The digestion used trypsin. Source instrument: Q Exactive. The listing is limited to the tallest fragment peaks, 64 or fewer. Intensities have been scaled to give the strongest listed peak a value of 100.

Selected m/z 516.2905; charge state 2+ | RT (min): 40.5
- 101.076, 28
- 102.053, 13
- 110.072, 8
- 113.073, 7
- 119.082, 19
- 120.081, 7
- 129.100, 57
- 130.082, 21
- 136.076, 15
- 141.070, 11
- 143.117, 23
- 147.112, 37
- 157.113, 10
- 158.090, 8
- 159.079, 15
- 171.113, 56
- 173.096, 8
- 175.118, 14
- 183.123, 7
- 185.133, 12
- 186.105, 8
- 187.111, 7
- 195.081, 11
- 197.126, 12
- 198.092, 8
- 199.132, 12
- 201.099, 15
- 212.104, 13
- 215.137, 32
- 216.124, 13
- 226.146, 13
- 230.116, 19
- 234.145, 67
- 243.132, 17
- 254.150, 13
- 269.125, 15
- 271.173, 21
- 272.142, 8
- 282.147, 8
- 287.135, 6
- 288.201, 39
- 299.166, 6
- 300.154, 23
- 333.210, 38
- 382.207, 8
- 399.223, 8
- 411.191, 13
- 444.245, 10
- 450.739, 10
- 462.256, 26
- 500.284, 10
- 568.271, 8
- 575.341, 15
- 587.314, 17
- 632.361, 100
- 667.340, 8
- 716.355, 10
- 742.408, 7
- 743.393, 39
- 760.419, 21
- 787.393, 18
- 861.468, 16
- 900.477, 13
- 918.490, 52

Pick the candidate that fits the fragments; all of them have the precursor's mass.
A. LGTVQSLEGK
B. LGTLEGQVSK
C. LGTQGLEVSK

C, i.e. LGTQGLEVSK.

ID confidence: 99%
Assignments: 143.117 -> a2, 147.112 -> y1, 171.113 -> b2, 215.137 -> internal LE-28, 234.145 -> y2, 243.132 -> internal LE, 254.150 -> b3-18, 269.125 -> internal GTQ-18, 282.147 -> internal GLE-18, 287.135 -> internal GTQ, 300.154 -> internal GLE, 333.210 -> y3, 382.207 -> b4-18, 399.223 -> internal GLEV, 444.245 -> y4-18, 450.739 -> y9-18^2, 462.256 -> y4, 575.341 -> y5, 632.361 -> y6, 742.408 -> y7-18, 743.393 -> y7-17, 760.419 -> y7, 861.468 -> y8, 900.477 -> y9-18, 918.490 -> y9